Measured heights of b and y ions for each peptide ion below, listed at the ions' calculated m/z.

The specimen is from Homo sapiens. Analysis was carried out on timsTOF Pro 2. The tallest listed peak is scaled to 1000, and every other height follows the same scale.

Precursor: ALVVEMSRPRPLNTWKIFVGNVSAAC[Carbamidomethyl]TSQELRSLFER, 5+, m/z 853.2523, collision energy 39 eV
326.177 577 <y5^2>, 383.265 128 <b4>, 618.848 1000 <b11^2>, 651.346 667 <y5>, 683.360 359 <y11^2>, 763.375 436 <y12^2>, 782.935 308 <b14^2>, 798.894 128 <y13^2>,
834.412 603 <y14^2>, 875.975 461 <b15^2>, 877.928 564 <y15^2>, 886.482 269 <b8>, 927.462 641 <y16^2>, 940.022 333 <b16^2>, 984.484 474 <y17^2>, 996.564 397 <b17^2>,
1012.995 128 <y18^2>, 1062.529 718 <y19^2>, 1119.633 346 <b19^2>, 1136.063 295 <y20^2>, 1148.143 474 <b20^2>, 1192.605 423 <y21^2>, 1205.165 359 <b21^2>, 1254.699 461 <b22^2>,
1298.215 308 <b23^2>, 1333.734 539 <b24^2>

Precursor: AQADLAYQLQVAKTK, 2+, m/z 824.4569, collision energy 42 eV
248.160 369 <y2>, 271.140 126 <b3>, 376.255 396 <y3>, 386.167 216 <b4>, 447.293 847 <y4>, 499.251 991 <b5>, 546.361 567 <y5>, 570.288 1000 <b6>,
674.420 541 <y6>, 733.352 234 <b7>, 787.504 811 <y7>, 915.562 315 <y8>, 974.494 90 <b9>, 1078.625 685 <y9>, 1149.663 90 <y10>, 1262.747 324 <y11>,
1377.774 406 <y12>, 1448.811 135 <y13>, 1501.801 207 <b14>

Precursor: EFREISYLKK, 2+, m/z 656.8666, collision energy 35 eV
275.208 1000 <y2>, 277.118 850 <b2>, 388.292 650 <y3>, 433.219 750 <b3>, 551.355 400 <y4>, 562.262 767 <b4>, 638.387 200 <y5>, 675.346 883 <b5>,
762.378 683 <b6>, 925.441 667 <b7>, 1038.526 933 <b8>, 1166.620 617 <b9>

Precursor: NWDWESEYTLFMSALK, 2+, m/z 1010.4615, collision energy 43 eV
301.130 709 <b2>, 331.234 205 <y3>, 416.156 1000 <b3>, 418.266 85 <y4>, 549.307 393 <y5>, 602.236 393 <b4>, 696.375 171 <y6>, 731.278 231 <b5>,
809.459 188 <y7>, 910.507 111 <y8>, 1073.570 85 <y9>, 1202.613 111 <y10>, 1211.464 214 <b9>, 1289.645 265 <y11>, 1324.548 197 <b10>, 1418.687 342 <y12>,
1471.616 188 <b11>, 1604.766 479 <y13>

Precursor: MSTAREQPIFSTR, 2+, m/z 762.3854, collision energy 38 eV
510.267 1000 <y4>, 547.266 558 <b5>, 623.351 837 <y5>, 676.308 256 <b6>, 848.462 954 <y7>, 977.505 651 <y8>, 1161.572 256 <b10>, 1349.652 1000 <b12>

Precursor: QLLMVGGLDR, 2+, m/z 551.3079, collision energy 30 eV
242.150 254 <b2>, 355.234 603 <b3>, 403.230 278 <y3>, 460.251 222 <y4>, 517.273 1000 <y5>, 616.341 793 <y6>, 747.382 365 <y7>, 860.466 556 <y8>,
973.550 198 <y9>

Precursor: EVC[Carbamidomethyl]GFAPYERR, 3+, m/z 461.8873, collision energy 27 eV
331.220 525 <y2>, 360.693 697 <y5^2>, 396.212 515 <y6^2>, 460.263 111 <y3>, 469.746 687 <y7^2>, 498.257 1000 <y8^2>, 578.272 929 <y9^2>, 605.271 364 <b10^2>,
623.326 242 <y4>, 627.806 212 <y10^2>, 720.379 414 <y5>, 791.416 475 <y6>, 938.484 424 <y7>

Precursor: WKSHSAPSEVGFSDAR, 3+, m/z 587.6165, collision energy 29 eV
246.156 576 <y2>, 298.145 236 <y5^2>, 349.174 128 <b6^2>, 361.183 108 <y3>, 402.214 202 <b3>, 441.217 355 <b8^2>, 448.215 335 <y4>, 505.738 616 <b9^2>,
532.754 251 <y10^2>, 539.273 143 <b4>, 583.783 177 <b11^2>, 595.283 428 <y5>, 626.305 69 <b5>, 652.305 1000 <y6>, 680.318 49 <y13^2>, 697.342 246 <b6>,
751.373 394 <y7>, 758.347 182 <b14^2>, 880.416 49 <y8>, 881.426 177 <b8>, 967.448 54 <y9>, 1010.469 246 <b9>, 1064.501 158 <y10>, 1166.559 113 <b11>